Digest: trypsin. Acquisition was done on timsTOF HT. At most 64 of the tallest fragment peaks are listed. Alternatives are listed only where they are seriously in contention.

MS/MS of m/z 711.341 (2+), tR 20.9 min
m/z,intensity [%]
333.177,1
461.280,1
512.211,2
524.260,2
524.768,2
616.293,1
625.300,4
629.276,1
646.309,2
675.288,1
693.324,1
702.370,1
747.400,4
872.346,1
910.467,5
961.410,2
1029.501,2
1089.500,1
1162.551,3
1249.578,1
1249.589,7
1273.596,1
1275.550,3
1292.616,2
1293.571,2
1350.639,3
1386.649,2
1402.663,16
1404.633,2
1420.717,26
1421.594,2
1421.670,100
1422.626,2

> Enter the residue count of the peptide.
Length: 13 residues.

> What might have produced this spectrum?
1. ATSDHYTNAKGEK - 99%

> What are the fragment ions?
333.177 → y(3)
461.280 → y(4)
512.211 → b(5)
524.260 → y(9)^2+
616.293 → y(11)-H2O^2+
625.300 → y(11)^2+
629.276 → b(12)-H2O^2+
747.400 → y(7)
872.346 → b(8)-H2O
910.467 → y(8)
961.410 → b(9)
1029.501 → y(9)-H2O
1089.500 → b(10)
1162.551 → y(10)
1249.578 → y(11)
1275.550 → b(12)
1350.639 → y(12)
1421.670 → precursor